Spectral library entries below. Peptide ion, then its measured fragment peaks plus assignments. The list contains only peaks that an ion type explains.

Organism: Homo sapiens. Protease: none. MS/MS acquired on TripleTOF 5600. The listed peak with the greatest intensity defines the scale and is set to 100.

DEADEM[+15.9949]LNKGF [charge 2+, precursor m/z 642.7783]
88.0390	22	a1
120.0820	12	Imm-F
217.0810	100	a2
223.1080	21	y2
245.0800	95	b2
351.2050	26	y3
392.1120	10	DEM[+15.9949] internal
431.1470	14	b4
465.2480	11	y4
725.3710	15	y6
837.3730	8	y7-17
854.4100	8	y7
969.4500	13	y8
976.4790	8	y9-64
1119.4700	20	b10
Confidence in the match: 0.99

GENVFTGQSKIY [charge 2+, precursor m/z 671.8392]
159.0750	21	a2
273.1140	19	a3
287.1360	11	TGQ internal
295.1670	15	y2
301.1140	100	b3
361.1860	15	NVF internal
372.1890	47	a4
400.1850	36	b4
423.2610	23	y3
510.2830	18	y4
621.3280	11	y5-17
663.3340	12	parent-17^2+
687.3160	11	b7-18
695.3800	16	y6
796.4300	41	y7
943.4750	69	y8
1042.5640	10	y9
1048.5100	13	b10
Confidence in the match: 0.99